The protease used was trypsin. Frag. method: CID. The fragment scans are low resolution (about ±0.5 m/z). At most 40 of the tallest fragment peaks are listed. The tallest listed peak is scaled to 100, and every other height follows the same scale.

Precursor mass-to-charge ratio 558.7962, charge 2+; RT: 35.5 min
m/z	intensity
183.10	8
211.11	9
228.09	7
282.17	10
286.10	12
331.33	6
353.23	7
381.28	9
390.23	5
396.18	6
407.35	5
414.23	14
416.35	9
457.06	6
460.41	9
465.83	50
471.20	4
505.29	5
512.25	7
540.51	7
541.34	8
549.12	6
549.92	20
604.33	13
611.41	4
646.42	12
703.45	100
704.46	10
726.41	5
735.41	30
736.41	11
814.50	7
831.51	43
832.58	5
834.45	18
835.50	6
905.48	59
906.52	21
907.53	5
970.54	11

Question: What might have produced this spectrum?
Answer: ADVQGSVEALK 0.99

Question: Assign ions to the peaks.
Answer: 703.45 -> y7; 465.83 -> y9^2+; 831.51 -> y8; 549.92 -> parent-H2O^2+; 414.23 -> b4; 646.42 -> y6; 286.10 -> b3; 970.54 -> b10; 704.46 -> y7 isotope; 460.41 -> y4; 416.35 -> y8^2+; 541.34 -> y5-H2O or b6-NH3; 814.50 -> y8-NH3; 396.18 -> b4-H2O; 331.33 -> y3; 407.35 -> y8-H2O^2+; 832.58 -> y8 isotope; 471.20 -> b5

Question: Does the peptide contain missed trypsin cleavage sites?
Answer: Missed cleavages: none.

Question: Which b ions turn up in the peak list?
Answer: b3, b4, b5 and b10.

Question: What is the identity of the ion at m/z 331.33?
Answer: The ion at m/z 331.33 is y3, corresponding to the last 3 residues (ALK), charge 1+.